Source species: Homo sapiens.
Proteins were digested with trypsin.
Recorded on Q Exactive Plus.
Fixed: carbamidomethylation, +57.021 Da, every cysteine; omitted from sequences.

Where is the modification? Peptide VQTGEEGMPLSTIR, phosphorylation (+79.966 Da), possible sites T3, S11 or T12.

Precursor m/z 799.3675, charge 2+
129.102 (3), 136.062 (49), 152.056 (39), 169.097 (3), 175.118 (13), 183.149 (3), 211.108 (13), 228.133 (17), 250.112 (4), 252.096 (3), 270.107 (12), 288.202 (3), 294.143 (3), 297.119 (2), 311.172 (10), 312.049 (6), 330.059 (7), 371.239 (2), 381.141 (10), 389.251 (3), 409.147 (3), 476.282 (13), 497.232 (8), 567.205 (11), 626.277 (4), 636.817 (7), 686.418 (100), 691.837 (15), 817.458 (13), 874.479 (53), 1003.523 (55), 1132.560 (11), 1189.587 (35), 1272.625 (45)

The modification is assigned to T3: VQT(ph)GEEGMPLSTIR. Judged by y6 at 686.418, y8 at 874.479 and y9 at 1003.523, the fit is to T3 and not to S11. Placement on T3 fits y6 at 686.418, y8 at 874.479 and y9 at 1003.523; placement on T12 does not.

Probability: 0.99
Interpreted peaks:
y1	175.118
b2-17	211.108
b2	228.133
y2	288.202
b3-98	311.172
y3-18	371.239
y3	389.251
b3	409.147
y4	476.282
b5-98	497.232
b6-98	626.277
y12-98^2	636.817
y6	686.418
y7	817.458
y8	874.479
y9	1003.523
y10	1132.560
y11	1189.587
y12-98	1272.625